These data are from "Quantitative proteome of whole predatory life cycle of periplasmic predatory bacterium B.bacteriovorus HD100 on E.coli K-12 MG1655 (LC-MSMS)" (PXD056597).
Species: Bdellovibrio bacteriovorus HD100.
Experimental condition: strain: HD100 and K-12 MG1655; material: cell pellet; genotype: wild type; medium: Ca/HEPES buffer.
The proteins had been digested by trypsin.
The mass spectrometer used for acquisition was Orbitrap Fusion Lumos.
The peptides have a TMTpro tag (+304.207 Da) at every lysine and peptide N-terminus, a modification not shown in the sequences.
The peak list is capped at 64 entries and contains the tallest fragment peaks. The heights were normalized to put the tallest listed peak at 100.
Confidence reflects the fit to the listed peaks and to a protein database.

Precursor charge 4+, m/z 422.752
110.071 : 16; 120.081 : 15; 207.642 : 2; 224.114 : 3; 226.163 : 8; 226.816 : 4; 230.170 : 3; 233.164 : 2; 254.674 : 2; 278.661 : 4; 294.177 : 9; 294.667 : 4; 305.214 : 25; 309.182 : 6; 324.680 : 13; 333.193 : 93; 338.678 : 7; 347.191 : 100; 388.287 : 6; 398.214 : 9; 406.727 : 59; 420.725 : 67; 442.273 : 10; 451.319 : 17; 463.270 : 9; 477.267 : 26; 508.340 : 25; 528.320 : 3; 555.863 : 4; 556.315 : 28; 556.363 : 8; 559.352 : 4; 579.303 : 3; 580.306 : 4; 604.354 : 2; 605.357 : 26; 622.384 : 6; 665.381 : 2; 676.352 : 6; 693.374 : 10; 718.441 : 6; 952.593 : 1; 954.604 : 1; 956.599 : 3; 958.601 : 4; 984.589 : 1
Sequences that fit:
1) HNHFLLNGK	99%
PTMs: only the fixed ones
Calculated monoisotopic mass: 1686.9815 Da
Explained intensity: 61%
Observed mass: 1686.979 Da
Order taken from the database: none
Interpreted peaks: [(110.071, "imm. H"), (120.081, "imm. F"), (226.163, "y1++"), (254.674, "y2++"), (278.661, "b2++"), (305.214, "intact tag"), (338.678, "b3-NH3++"), (347.191, "b3++"), (420.725, "b4++"), (442.273, "b1"), (451.319, "y1"), (477.267, "b5++"), (508.340, "y2"), (528.320, "a2"), (556.315, "b2"), (605.357, "y3-NH3"), (622.384, "y3"), (665.381, "a3"), (676.352, "b3-NH3"), (693.374, "b3"), (718.441, "y4-NH3")]